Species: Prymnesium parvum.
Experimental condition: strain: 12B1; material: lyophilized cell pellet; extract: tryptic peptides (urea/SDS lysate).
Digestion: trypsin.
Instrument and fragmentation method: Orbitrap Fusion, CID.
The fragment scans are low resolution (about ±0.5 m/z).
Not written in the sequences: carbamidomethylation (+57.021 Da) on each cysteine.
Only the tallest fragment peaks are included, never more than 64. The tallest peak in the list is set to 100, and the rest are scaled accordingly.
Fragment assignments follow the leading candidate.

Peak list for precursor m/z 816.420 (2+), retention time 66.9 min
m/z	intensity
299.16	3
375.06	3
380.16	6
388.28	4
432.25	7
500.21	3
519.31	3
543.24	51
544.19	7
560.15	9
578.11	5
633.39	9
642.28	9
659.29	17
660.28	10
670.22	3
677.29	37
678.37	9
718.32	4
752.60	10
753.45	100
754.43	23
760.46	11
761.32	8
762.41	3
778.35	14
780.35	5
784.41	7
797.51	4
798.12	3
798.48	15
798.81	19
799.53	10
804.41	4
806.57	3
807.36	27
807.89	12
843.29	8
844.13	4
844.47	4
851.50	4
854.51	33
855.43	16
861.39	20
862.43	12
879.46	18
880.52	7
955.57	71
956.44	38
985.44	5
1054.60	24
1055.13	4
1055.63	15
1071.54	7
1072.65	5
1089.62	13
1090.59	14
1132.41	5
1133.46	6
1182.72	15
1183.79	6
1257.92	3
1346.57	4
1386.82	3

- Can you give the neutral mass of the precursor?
  The value is 1630.825 Da, the product of (m/z − 1.00728) and 2.

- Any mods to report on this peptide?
  None.

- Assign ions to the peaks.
  b5-H2O+ 432.25
y5+ 543.24
y5+ isotope 544.19
b6-H2O+ 560.15
b7-H2O+ 659.29
b7+ 677.29
b7+ isotope 678.37
y14++ 752.60
y7+ 753.45
y7+ isotope 754.43
b8-H2O+ 760.46
b8+ 778.35
parent-H2O++ 807.36
a9+ 851.50
y8+ 854.51
y8+ isotope 855.43
b9-H2O+ 861.39
b9+ 879.46
b9+ isotope 880.52
y9+ 955.57
y9+ isotope 956.44
y10+ 1054.60
b11-H2O+ 1071.54
b11+ 1089.62
y11+ 1182.72
y11+ isotope 1183.79
b14+ 1386.82

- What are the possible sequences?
  * GAGTYQVTTPLPAEAR: firm

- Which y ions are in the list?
  y5, y7, y8, y9, y10, y11 and y14.

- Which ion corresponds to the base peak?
  You are looking at y7+ at m/z 753.45, which corresponds to the last 7 residues (PLPAEAR), charge 1+.